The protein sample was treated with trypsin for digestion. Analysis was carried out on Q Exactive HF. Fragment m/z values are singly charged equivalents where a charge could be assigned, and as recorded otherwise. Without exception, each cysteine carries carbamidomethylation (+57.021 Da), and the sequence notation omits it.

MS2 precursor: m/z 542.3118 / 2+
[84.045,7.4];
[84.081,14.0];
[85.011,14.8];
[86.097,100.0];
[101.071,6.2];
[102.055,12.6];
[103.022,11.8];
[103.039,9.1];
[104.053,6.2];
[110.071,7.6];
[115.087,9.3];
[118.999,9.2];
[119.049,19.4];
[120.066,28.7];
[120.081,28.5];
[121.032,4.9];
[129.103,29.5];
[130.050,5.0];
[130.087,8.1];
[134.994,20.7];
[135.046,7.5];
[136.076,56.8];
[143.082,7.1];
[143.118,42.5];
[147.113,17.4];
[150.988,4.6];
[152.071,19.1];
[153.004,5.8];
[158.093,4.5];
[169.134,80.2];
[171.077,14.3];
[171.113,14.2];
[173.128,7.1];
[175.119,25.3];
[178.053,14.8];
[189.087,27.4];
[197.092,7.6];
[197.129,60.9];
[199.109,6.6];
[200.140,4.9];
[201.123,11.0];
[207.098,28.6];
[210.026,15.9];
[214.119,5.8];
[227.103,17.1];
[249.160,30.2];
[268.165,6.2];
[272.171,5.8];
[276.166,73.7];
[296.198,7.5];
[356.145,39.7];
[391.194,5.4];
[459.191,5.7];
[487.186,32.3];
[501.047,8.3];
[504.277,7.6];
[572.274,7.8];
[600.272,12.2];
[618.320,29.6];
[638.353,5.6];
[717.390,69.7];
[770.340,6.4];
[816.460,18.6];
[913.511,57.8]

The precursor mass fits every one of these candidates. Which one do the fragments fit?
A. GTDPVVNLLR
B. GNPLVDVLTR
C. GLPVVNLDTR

The answer is C, GLPVVNLDTR.

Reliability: very strong, 99%
Peaks accounted for:
175.119  y1
276.166  y2
391.194  y3
504.277  y4
618.320  y5
717.390  y6
816.460  y7
913.511  y8
171.113  b2
268.165  b3
158.093  y1-NH3
143.118  a2
296.198  PVV internal
638.353  PVVNLD internal
86.097  immonium L/I